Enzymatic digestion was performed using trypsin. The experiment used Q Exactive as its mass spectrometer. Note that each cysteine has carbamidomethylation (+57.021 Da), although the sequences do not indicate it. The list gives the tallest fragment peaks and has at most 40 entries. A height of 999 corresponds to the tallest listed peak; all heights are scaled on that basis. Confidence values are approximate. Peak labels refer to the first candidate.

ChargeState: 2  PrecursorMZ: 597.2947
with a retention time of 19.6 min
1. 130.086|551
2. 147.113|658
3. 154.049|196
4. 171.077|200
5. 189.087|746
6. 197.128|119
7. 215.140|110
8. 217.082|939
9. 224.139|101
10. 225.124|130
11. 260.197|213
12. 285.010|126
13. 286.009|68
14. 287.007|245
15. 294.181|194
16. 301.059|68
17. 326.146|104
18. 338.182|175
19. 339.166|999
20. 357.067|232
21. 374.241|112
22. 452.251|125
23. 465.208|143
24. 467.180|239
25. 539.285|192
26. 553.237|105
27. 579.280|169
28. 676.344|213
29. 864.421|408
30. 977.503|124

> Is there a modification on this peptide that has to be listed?
Nope.

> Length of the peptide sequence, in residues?
Number of residues: 11.

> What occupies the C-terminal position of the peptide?
The residue is lysine (K).

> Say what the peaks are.
147.113 -> y_1 +K; 294.181 -> y_2 +F; 452.251 -> y_4 +SA; 539.285 -> y_5 +S; 676.344 -> y_6 +H; 864.421 -> y_8 +ST; 977.503 -> y_9 +I; 217.082 -> b_2 +SE; 130.086 -> y_1-NH3; 189.087 -> a_2; 326.146 -> int STH

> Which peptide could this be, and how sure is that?
#1 SEISTHSSAFK 99%

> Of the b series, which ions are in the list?
b2.

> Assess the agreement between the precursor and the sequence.
Against the calculated m/z of 597.2935, the error is +2.0 ppm.

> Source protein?
Complement component C6 (C6, A0A5F5PZ48), residues 310 to 320.